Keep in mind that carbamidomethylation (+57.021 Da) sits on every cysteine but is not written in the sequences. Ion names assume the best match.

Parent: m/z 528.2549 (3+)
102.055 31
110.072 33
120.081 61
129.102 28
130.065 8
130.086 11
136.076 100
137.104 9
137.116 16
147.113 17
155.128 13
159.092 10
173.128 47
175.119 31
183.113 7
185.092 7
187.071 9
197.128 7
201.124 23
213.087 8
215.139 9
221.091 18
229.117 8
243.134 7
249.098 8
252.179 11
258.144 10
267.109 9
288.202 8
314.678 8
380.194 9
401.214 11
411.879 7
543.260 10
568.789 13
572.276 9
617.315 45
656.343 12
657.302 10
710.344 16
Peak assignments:
- 102.055: imm E
- 120.081: imm F
- 136.076: imm Y
- 175.119: y1
- 185.092: PS internal
- 187.071: GE internal
- 201.124: EV-CO internal
- 221.091: b2
- 229.117: EV internal
- 411.879: y10 3+
- 543.260: y4-H2O
- 568.789: y9 2+
- 617.315: y10 2+
- 656.343: y5-H2O
- 710.344: y12 2+
Peptide call: YGEPSEVFIN[Deamidated]RDR (prob. 0.90)
Monoisotopic mass: 1581.7423 Da | Backbone bonds with an ion: 5 of 12 | Protein match: Paraspeckle component 1 (PSPC1, Q8WXF1) | Location: 105-117 | Species: Homo sapiens

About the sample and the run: Sample origin: Homo sapiens. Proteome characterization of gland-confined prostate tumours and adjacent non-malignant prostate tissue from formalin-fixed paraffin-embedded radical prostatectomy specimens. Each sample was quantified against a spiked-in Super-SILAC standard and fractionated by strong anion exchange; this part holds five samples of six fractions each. Sample conditions: material: prostate tissue, formalin-fixed paraffin-embedded; method: Super-SILAC spike-in standard, SAX fractionation, Q Exactive; extract: whole cell protein extract, FASP digest. Protease: trypsin. Tandem mass spectra were obtained by HCD.